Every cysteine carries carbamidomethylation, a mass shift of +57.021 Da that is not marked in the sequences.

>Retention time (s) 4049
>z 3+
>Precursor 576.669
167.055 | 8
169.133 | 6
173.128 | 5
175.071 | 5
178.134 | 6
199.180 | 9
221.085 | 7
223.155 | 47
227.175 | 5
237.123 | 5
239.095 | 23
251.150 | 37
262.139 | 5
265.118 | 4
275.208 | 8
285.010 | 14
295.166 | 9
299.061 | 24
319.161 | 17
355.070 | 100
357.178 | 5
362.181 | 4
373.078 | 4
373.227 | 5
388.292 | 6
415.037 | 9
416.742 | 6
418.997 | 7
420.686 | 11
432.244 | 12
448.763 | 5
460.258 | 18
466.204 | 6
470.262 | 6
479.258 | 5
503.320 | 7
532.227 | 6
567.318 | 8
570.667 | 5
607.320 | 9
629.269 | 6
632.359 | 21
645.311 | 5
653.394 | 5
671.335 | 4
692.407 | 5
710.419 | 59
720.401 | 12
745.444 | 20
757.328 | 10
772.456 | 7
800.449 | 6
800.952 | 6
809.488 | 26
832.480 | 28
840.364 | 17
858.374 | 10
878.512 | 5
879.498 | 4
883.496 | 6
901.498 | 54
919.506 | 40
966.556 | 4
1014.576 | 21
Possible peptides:
  KPVIASGGVSSLEDIKK 0.99
Formula: C76H134N20O25
Calculated mass: 1726.9829 Da
Share of listed intensity explained: 39%
Bonds covered: 10 of 16
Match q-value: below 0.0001
Source protein: 1-(5-phosphoribosyl)-5-[(5-phosphoribosylamino)methylideneamino] imidazole-4-carboxamide isomerase (hisA, O67328)
Precursor neutral mass: 1726.985 Da
Order not shown by the fragments: P2-G7
Ion assignments: y2 275.208, y6^2 373.227, y3 388.292, y7^2 416.742, b10^2 448.763, y8^2 460.258, y4 503.320, parent-H2O^3 570.667, y5 632.359, b7 653.394, b8-H2O 692.407, b8 710.419, y6 745.444, y16^2 800.449, y16^2 13C 800.952, b9 809.488, y7 832.480, b10-H2O 878.512, b10-NH3 879.498, y8-H2O 901.498, y8 919.506
Looks chimeric with: HIEVQILGDK/2 at m/z 576.32, with b2 251.150, y2 262.139, y3 319.161, y4 432.244, b4 479.258, b5 607.320, b6 720.401, y7 772.456, y9 1014.576

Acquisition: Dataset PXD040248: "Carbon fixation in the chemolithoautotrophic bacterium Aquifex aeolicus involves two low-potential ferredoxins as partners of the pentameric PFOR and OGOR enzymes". In terms of species, the sample is from Aquifex aeolicus. Cells lysed, total soluble and membrane proteins solubilised in 5% SDS, trypsin digested on S-Trap micro columns; nano-LC C18 (EASY-spray) on Q Exactive Plus, top-10 data-dependent acquisition, Proteome Discoverer/Sequest search. The sample: strain: VF5; material: cells; medium: SME mineral medium with H2/CO2 and thiosulfate; time: late exponential phase; extract: soluble fraction. The peptides result from digestion with trypsin. For these spectra the fragmentation method was HCD.